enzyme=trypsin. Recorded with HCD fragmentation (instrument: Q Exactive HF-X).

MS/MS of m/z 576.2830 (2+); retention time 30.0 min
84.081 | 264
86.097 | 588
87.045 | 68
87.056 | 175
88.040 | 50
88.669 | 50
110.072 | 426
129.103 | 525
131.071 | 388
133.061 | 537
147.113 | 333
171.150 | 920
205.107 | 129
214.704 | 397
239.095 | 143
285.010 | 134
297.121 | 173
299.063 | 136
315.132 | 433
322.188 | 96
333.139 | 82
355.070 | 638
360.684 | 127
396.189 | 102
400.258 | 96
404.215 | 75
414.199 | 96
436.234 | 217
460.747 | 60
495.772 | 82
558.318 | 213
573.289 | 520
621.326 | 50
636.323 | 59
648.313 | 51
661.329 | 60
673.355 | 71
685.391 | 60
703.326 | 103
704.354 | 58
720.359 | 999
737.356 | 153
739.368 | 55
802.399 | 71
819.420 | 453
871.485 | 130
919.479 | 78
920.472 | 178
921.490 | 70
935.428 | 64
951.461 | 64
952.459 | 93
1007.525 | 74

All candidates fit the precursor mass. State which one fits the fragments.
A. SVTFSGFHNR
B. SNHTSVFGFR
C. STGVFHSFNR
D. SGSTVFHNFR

Chosen: D (SGSTVFHNFR).

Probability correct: 99%
Assignments: 87.056 is imm(N) | 110.072 is imm(H) | 315.132 is b4-H2O | 322.188 is y2 | 333.139 is b4 | 360.684 is y5++ | 414.199 is b5-H2O | 436.234 is y3 | 460.747 is y7++ | 573.289 is y4 | 703.326 is y5-NH3 | 720.359 is y5 | 802.399 is y6-NH3 | 819.420 is y6 | 920.472 is y7 | 1007.525 is y8